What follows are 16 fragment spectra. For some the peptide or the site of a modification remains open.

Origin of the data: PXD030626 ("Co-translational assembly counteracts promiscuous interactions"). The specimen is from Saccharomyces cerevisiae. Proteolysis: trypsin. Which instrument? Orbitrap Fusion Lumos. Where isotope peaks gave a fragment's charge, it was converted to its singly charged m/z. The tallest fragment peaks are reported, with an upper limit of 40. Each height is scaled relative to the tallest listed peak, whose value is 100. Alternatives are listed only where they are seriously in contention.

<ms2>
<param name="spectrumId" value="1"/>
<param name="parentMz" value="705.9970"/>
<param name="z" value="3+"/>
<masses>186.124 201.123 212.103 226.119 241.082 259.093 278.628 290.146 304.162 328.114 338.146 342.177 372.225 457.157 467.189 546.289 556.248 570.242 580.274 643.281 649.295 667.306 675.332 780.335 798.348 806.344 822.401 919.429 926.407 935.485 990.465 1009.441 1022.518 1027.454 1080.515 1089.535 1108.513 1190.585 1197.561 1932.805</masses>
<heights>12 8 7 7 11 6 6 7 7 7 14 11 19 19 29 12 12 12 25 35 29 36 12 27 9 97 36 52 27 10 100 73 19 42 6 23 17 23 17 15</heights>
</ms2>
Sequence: [Formyl]-TAHELSMQTVAIYSHEDR (80%); or none of these (20%)
Precursor neutral mass: 2114.969 Da
Marked peaks: 290.146 y2 +DR | 556.248 y4 +HE | 278.628 y4++ | 643.281 y5 +S | 806.344 y6 +Y | 919.429 y7 +I | 990.465 y8 +A | 1089.535 y9 +V | 1190.585 y10 +T | 338.146 b3 +[Formyl]-TAH | 467.189 b4 +E | 580.274 b5 +L | 667.306 b6 +S | 798.348 b7 +M | 926.407 b8 +Q | 1027.454 b9 +T | 1197.561 b11 +VA | 649.295 b6-H2O | 780.335 b7-H2O | 1009.441 b9-H2O | 1108.513 b10-H2O | 201.123 int. LS

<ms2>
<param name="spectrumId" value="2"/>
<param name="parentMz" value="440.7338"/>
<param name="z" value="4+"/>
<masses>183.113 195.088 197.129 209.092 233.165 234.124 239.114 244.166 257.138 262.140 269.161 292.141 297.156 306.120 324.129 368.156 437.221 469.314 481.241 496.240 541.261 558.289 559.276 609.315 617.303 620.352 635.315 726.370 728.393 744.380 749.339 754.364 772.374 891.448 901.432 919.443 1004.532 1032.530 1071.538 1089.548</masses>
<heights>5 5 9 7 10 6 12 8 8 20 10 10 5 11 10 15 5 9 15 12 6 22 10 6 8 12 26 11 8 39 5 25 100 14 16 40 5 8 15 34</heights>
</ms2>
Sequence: HTELPGHFIGLNT[Dehydrated]VDK (85%); or none of these (15%)
Mods: dehydration on T13; Formula: C80H122N22O23; Theoretical neutral mass: 1758.9053 Da; Share of listed intensity explained: 76%; Precursor neutral mass: 1758.906 Da; Residues the ladder does not order: H1-T2, P5-G6, N12-V14, D15-K16
Marked peaks: 262.140 y2 +DK | 558.289 y5 +NT[Dehydrated]V | 728.393 y7 +GL | 239.114 b2 +HT | 368.156 b3 +E | 481.241 b4 +L | 635.315 b6 +PG | 772.374 b7 +H | 919.443 b8 +F | 1032.530 b9 +I | 1089.548 b10 +G | 541.261 y5-NH3 | 617.303 b6-H2O | 754.364 b7-H2O | 901.432 b8-H2O | 1071.538 b10-H2O | 744.380 a7 | 891.448 a8 | 1004.532 a9 | 183.113 int. T[Dehydrated]V | 195.088 int. GH | 292.141 int. PGH | 297.156 int. NT[Dehydrated]V | 609.315 int. PGHFIG

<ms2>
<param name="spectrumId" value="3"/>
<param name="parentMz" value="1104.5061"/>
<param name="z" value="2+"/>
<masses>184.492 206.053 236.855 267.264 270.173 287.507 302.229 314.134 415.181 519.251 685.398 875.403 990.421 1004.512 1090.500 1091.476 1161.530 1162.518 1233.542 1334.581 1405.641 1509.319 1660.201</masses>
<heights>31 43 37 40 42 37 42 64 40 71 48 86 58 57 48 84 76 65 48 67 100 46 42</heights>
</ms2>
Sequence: VPTDTSTTATAATN[Deamidated]GNNAGGGSNK (90%)
Mods: deamidation on N14; Formula: C86H142N28O40; Theoretical neutral mass: 2206.9938 Da; Share of listed intensity explained: 54%; Precursor neutral mass: 2206.998 Da; Residues the ladder does not order: V1-T8, G15-A18, G19-K24
Marked peaks: 519.251 y6 | 875.403 y10 | 990.421 y11 +N[Deamidated] | 1091.476 y12 +T | 1162.518 y13 +A | 1233.542 y14 +A | 1334.581 y15 +T | 1405.641 y16 +A | 314.134 int. PTD | 415.181 int. PTDT

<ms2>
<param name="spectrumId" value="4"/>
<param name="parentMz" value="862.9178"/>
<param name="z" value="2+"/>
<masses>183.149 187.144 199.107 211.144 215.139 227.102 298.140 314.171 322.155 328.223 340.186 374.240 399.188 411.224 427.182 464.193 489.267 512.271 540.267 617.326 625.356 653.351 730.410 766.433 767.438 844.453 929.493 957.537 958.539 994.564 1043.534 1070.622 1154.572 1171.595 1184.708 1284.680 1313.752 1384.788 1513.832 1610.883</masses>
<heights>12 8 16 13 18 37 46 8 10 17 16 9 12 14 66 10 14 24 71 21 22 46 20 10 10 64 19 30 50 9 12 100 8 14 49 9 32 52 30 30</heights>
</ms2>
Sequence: no reliable match
Precursor neutral mass: 1723.821 Da

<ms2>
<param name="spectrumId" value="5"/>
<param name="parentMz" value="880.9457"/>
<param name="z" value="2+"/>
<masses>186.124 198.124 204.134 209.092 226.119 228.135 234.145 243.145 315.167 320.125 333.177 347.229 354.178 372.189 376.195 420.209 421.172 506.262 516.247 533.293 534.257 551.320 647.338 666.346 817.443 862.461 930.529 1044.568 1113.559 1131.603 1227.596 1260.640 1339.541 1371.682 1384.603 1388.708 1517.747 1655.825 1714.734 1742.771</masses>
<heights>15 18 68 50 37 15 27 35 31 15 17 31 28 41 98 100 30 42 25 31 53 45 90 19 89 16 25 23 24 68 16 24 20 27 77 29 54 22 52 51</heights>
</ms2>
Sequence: NKEQESNLGINISEGK picked at isotope +1 (99%)
Mods: none; Formula: C72H122N22O29; Theoretical neutral mass: 1758.8748 Da; Share of listed intensity explained: 56%; Precursor neutral mass: 1759.877 Da (M+1 peak); Residues the ladder does not order: N1-K2, G9-I10, G15-K16
Marked peaks: 204.134 y2 +GK | 333.177 y3 +E | 420.209 y4 +S | 533.293 y5 +I | 647.338 y6 +N | 817.443 y8 +GI | 930.529 y9 +L | 1044.568 y10 +N | 1131.603 y11 +S | 1260.640 y12 +E | 1388.708 y13 +Q | 1517.747 y14 +E | 243.145 b2 +NK | 372.189 b3 +E | 1113.559 b10 | 1227.596 b11 +N | 186.124 y2-H2O | 315.167 y3-H2O | 1371.682 y13-NH3 | 226.119 b2-NH3 | 354.178 b3-H2O | 228.135 int. NL

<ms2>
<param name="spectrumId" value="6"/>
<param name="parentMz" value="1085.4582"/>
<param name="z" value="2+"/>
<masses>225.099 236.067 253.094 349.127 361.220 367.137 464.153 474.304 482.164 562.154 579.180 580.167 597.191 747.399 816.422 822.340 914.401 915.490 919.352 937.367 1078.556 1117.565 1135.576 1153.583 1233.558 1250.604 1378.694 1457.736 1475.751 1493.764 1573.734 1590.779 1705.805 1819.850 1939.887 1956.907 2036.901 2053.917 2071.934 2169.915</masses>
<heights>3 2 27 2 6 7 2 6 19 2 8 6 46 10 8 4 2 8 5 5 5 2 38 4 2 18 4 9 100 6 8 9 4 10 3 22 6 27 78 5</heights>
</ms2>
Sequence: DHNDDPKDGYVS[Phospho]GSEISVR (95%)
Mods: phosphorylation on S12; Formula: C86H133N26O38P; Theoretical neutral mass: 2168.9012 Da; Share of listed intensity explained: 74%; Precursor neutral mass: 2168.902 Da; Residues the ladder does not order: D1-H2, P6-K7, G9-V11, G13-E15, S17-R19
Marked peaks: 361.220 y3 +SVR | 474.304 y4 +I | 747.399 y7 +GSE | 914.401 y8 +S[Phospho] | 1233.558 y11 +GYV | 1573.734 y14 +PKD | 253.094 b2 +DH | 367.137 b3 +N | 482.164 b4 +D | 597.191 b5 +D | 822.340 b7 +PK | 937.367 b8 +D | 816.422 y8-H3PO4 | 915.490 y9-H3PO4 | 1078.556 y10-H3PO4 | 1135.576 y11-H3PO4 | 1250.604 y12-H3PO4 | 1378.694 y13-H3PO4 | 1475.751 y14-H3PO4 | 1590.779 y15-H3PO4 | 1705.805 y16-H3PO4 | 1819.850 y17-H3PO4 | 1956.907 y18-H3PO4 | 349.127 b3-H2O | 464.153 b4-H2O | 579.180 b5-H2O | 580.167 b5-NH3 | 919.352 b8-H2O | 225.099 a2 | 2169.915 precursor

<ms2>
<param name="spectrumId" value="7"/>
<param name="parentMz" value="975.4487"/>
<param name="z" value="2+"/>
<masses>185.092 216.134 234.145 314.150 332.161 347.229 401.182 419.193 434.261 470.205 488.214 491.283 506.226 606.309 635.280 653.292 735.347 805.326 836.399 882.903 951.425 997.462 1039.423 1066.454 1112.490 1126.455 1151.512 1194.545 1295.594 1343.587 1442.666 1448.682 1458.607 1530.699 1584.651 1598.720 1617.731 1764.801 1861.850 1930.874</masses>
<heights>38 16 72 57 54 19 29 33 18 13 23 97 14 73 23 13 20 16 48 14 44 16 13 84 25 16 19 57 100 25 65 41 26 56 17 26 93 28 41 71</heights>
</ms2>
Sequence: SPFSSFTKDDTEN[Deamidated]GSLSK picked at isotope +2 (90%)
Mods: deamidation on N13; Formula: C83H126N20O34; Theoretical neutral mass: 1946.8745 Da; Share of listed intensity explained: 68%; Precursor neutral mass: 1948.883 Da (M+2 peak); Residues the ladder does not order: S1-P2, S17-K18
Marked peaks: 234.145 y2 +SK | 347.229 y3 +L | 434.261 y4 +S | 491.283 y5 +G | 606.309 y6 +N[Deamidated] | 735.347 y7 +E | 836.399 y8 +T | 951.425 y9 +D | 1066.454 y10 +D | 1194.545 y11 +K | 1295.594 y12 +T | 1442.666 y13 +F | 185.092 b2 +SP | 332.161 b3 +F | 419.193 b4 +S | 506.226 b5 +S | 653.292 b6 +F | 997.462 b9 +TKD | 1112.490 b10 +D | 216.134 y2-H2O | 1598.720 y15-H2O | 314.150 b3-H2O | 401.182 b4-H2O | 488.214 b5-H2O | 635.280 b6-H2O

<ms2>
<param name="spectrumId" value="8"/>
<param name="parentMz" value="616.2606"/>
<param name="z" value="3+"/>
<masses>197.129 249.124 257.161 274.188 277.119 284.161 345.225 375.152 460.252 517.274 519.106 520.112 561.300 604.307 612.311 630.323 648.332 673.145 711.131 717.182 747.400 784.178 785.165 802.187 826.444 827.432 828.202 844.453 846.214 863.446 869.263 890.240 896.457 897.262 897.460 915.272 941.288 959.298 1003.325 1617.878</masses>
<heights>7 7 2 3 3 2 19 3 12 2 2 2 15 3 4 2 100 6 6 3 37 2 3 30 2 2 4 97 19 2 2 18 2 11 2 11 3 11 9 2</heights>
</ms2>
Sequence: FEDTNTEIPVSTDAVR, carrying an iron(III) ion in place of three protons (+52.911 Da) at an undetermined site (90%)
Precursor neutral mass: 1845.760 Da
Marked peaks: 274.188 y2 +VR | 345.225 y3 +A | 460.252 y4 +D | 561.300 y5 +T | 648.332 y6 +S | 747.400 y7 +V | 844.453 y8 +P | 277.119 b2 +FE | 890.240 b7 | 1003.325 b8 +I | 257.161 y2-NH3 | 630.323 y6-H2O | 826.444 y8-H2O | 827.432 y8-NH3 | 249.124 a2 | 197.129 int. PV | 284.161 int. PVS | 375.152 int. STDA

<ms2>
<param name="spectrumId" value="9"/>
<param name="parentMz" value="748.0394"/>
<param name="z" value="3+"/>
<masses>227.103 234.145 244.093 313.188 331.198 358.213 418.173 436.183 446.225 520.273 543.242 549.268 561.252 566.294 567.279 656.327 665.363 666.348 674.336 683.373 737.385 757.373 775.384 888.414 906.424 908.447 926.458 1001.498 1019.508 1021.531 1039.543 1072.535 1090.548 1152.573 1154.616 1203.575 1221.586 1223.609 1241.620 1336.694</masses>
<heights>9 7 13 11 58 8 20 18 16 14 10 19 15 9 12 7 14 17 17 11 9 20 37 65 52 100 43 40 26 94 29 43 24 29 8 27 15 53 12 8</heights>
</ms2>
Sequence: no peptide assigned
Precursor neutral mass: 2241.096 Da

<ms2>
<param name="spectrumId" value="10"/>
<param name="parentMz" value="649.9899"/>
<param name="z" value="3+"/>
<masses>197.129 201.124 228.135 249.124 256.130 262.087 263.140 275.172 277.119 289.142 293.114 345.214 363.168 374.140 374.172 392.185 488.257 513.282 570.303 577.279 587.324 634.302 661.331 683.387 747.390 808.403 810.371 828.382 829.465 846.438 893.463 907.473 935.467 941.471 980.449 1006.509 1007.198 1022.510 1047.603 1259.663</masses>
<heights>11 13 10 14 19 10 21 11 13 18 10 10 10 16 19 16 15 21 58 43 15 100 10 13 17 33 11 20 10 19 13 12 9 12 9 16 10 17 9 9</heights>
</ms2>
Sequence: SSVYEYVIASTLGPSAM[Oxidation]R picked at isotope +1 (90%)
Mods: oxidation on M17; Formula: C85H135N21O29S; Theoretical neutral mass: 1945.9455 Da; Share of listed intensity explained: 54%; Precursor neutral mass: 1946.948 Da (M+1 peak); Residues the ladder does not order: S1-V7, S10-T11, P14-R18
Marked peaks: 577.279 y5 | 289.142 y5++ | 634.302 y6 +G | 747.390 y7 +L | 935.467 y9 +ST | 1006.509 y10 +A | 828.382 b7 | 941.471 b8 +I | 513.282 y5-CH4SO | 570.303 y6-CH4SO | 683.387 y7-CH4SO | 256.130 b3-H2O | 810.371 b7-H2O | 374.172 int. VYE-H2O | 392.185 int. VYE

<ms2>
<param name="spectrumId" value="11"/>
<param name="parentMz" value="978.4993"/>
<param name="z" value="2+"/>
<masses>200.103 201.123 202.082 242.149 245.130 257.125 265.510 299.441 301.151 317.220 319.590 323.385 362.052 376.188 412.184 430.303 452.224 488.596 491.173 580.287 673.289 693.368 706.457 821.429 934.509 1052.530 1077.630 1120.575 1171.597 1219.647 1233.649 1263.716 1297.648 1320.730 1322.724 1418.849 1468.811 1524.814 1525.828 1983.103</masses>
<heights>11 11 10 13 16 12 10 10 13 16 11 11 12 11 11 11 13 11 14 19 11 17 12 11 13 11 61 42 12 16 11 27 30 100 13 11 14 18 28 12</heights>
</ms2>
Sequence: GAATEGFGWVNASYILGLK picked at isotope +2 (90%)
Mods: none; Formula: C91H136N22O26; Theoretical neutral mass: 1952.9996 Da; Share of listed intensity explained: 45%; Precursor neutral mass: 1954.984 Da (M+2 peak); Residues the ladder does not order: G1-A3, G6-F7, V10-S13, Y14-I15, G17-K19
Marked peaks: 317.220 y3 +GLK | 430.303 y4 +L | 706.457 y6 +YI | 1077.630 y10 | 1263.716 y11 +W | 1320.730 y12 +G | 1524.814 y14 +GF | 200.103 b3 +GAA | 301.151 b4 +T | 412.184 b5-H2O | 673.289 b8-H2O | 1525.828 y14 13C

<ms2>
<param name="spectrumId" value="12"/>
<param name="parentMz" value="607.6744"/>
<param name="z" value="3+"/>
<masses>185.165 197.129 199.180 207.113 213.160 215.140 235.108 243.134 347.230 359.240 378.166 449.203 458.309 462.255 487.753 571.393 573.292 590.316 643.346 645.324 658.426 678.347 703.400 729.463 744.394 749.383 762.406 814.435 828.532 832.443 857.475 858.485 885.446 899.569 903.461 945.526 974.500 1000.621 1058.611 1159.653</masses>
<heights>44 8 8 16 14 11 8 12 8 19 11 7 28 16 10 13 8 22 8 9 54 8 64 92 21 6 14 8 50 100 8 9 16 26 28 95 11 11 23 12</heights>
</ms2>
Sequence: VITAFETIIELQDSLK picked at isotope +1 (99%)
Mods: none; Formula: C83H138N18O27; Theoretical neutral mass: 1818.9979 Da; Share of listed intensity explained: 56%; Precursor neutral mass: 1820.001 Da (M+1 peak); Residues the ladder does not order: V1-I2, T3-E6, S14-K16
Marked peaks: 347.230 y3 +SLK | 462.255 y4 +D | 590.316 y5 +Q | 703.400 y6 +L | 832.443 y7 +E | 945.526 y8 +I | 1058.611 y9 +I | 1159.653 y10 +T | 213.160 b2 +VI | 762.406 b7 | 573.292 y5-NH3 | 814.435 y7-H2O | 643.346 b6-H2O | 744.394 b7-H2O | 857.475 b8-H2O | 185.165 a2 | 197.129 int. IT-H2O | 215.140 int. IT | 243.134 int. IE | 378.166 int. FET | 449.203 int. TAFE | 858.485 b8-H2O 13C

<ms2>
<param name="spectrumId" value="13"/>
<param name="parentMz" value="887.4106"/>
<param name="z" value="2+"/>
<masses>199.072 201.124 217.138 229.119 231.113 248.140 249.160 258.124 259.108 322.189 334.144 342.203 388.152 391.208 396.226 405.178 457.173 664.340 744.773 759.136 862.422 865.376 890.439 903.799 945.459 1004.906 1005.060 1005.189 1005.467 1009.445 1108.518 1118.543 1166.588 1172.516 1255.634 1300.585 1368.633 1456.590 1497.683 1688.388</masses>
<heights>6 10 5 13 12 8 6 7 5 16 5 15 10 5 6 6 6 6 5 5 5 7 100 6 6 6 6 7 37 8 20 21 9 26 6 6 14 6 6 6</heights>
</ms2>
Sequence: LDIMQYM[Oxidation]DELTDAAK picked at isotope +1 (90%)
Mods: oxidation on M7; Formula: C75H121N17O28S2; Theoretical neutral mass: 1771.8008 Da; Share of listed intensity explained: 23%; Precursor neutral mass: 1772.807 Da (M+1 peak); Residues the ladder does not order: L1-D2, D8-K15
Marked peaks: 862.422 y8 | 1009.445 y9 +M[Oxidation] | 1172.516 y10 +Y | 1300.585 y11 +Q | 229.119 b2 +LD | 342.203 b3 +I | 945.459 y9-CH4SO | 1108.518 y10-CH4SO | 201.124 a2

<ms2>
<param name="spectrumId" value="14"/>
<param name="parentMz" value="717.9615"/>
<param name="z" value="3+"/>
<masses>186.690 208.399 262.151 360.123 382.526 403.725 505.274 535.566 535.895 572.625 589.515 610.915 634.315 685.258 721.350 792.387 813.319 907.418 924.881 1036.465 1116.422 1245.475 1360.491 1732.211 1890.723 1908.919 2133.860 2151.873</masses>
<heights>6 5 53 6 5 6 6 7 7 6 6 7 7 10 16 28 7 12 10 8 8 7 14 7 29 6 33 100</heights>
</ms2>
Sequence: [Formyl]-QFEDHQSSEEDASEKDSR (90%)
Mods: formylation on the N-terminus; Formula: C85H126N26O40; Theoretical neutral mass: 2150.8625 Da; Share of listed intensity explained: 75%; Precursor neutral mass: 2150.863 Da; Residues the ladder does not order: Q1-F2, E3-H5, S7-E9, K15-D16, S17-R18
Marked peaks: 262.151 y2 +SR | 505.274 y4 +KD | 634.315 y5 +E | 721.350 y6 +S | 792.387 y7 +A | 907.418 y8 +D | 1036.465 y9 +E | 924.881 y16++ | 685.258 b5 | 813.319 b6 +Q | 1116.422 b9 +SSE | 1245.475 b10 +E | 1360.491 b11 +D | 1890.723 b16 | 2151.873 precursor

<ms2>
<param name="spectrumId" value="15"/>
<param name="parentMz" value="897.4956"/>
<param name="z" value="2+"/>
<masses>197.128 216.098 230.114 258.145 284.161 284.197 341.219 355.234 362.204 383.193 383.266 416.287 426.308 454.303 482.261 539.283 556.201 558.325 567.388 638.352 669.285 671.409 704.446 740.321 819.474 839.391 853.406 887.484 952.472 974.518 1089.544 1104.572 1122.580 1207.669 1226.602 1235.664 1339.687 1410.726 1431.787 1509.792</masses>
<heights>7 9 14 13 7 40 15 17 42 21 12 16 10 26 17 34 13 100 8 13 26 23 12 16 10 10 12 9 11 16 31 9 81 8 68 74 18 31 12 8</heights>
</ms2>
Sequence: GLIVALHDSTDIPVSQK picked at isotope +1 (99%)
Mods: none; Formula: C79H133N21O26; Theoretical neutral mass: 1791.9731 Da; Share of listed intensity explained: 74%; Precursor neutral mass: 1792.977 Da (M+1 peak); Residues the ladder does not order: G1-I3, T10-D11, P13-V14, S15-K17
Marked peaks: 362.204 y3 +SQK | 558.325 y5 +PV | 671.409 y6 +I | 887.484 y8 +TD | 974.518 y9 +S | 1089.544 y10 +D | 1226.602 y11 +H | 1339.687 y12 +L | 1410.726 y13 +A | 1509.792 y14 +V | 284.197 b3 +GLI | 383.266 b4 +V | 454.303 b5 +A | 567.388 b6 +L | 704.446 b7 +H | 819.474 b8 +D | 1122.580 b11 +STD | 1235.664 b12 +I | 1431.787 b14 +PV | 258.145 y2-NH3 | 1104.572 b11-H2O | 426.308 a5 | 1207.669 a12 | 197.128 int. PV | 216.098 int. SQ | 284.161 int. PVS

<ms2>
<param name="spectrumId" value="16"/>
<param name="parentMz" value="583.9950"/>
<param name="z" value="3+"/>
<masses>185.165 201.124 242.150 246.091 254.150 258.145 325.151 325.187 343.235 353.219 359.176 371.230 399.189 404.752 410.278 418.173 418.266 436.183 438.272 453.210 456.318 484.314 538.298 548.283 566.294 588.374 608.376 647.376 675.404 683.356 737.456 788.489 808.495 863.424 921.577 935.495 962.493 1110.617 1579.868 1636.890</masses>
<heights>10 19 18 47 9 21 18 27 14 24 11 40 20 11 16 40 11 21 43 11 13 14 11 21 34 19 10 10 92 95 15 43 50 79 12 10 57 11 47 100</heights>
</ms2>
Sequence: LGSAQALAEVISGLGLTK + a sodium ion in place of a proton (+21.982 Da) (site open) (90%)
Precursor neutral mass: 1748.963 Da
Marked peaks: 418.266 y4 | 588.374 y6 +GL | 675.404 y7 +S | 788.489 y8 +I | 647.376 y13++ | 1579.868 y16 +SAQ | 1636.890 y17 +G | 258.145 b3 +LGS | 863.424 b9 | 962.493 b10 +V | 343.235 y3-H2O | 201.124 y4-NH3++ | 371.230 int. ISGL